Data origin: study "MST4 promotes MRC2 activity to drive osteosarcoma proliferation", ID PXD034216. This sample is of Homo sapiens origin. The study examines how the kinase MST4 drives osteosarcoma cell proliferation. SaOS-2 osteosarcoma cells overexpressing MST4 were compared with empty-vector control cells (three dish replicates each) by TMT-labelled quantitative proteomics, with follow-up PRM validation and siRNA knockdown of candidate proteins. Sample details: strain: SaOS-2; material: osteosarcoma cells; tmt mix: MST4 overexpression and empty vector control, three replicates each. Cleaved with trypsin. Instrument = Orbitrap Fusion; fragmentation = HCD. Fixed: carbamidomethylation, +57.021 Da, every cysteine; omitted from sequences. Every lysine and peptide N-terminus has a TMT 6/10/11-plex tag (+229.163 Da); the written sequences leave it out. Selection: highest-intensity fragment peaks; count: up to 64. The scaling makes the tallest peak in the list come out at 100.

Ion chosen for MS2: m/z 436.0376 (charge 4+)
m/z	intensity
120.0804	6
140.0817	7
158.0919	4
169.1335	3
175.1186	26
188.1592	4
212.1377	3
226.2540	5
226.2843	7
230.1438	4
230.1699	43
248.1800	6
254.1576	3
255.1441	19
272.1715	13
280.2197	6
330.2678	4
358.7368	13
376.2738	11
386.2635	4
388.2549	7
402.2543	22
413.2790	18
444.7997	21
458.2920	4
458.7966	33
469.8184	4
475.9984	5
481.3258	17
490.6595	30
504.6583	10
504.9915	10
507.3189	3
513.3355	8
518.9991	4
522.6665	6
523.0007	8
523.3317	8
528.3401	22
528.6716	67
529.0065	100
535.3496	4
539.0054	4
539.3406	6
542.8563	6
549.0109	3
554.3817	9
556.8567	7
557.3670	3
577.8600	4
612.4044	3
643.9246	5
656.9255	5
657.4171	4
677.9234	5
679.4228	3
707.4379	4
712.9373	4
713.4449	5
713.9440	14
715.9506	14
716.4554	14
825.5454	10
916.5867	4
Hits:
1. KESLPVKPR | confident
Formula: C71[13C]12H144N17[15N]3O19 | Calculated mass: 1740.1230 Da | Mass error: -1.0 ppm | Intensity explained: 37% | Backbone bonds with an ion: 8 of 8 | Protein match: SH2 domain-containing protein 4A (SH2D4A, Q9H788) | Protein positions: 49-57 | Order taken from the database: none
Identified fragments: y1-NH3+ at 158.0919, y1+ at 175.1186, whole tag at 230.1699, y2-NH3+ at 255.1441, y2+ at 272.1715, b2++ at 358.7368, b3++ at 402.2543, y5++ at 413.2790, b4++ at 458.7966, y6++ at 469.8184, b7+++ at 490.6595, b5++ at 507.3189, y7++ at 513.3355, PVK internal at 554.3817, b6++ at 556.8567, y8++ at 577.8600, y3-NH3+ at 612.4044, y5+ at 825.5454, b4+ at 916.5867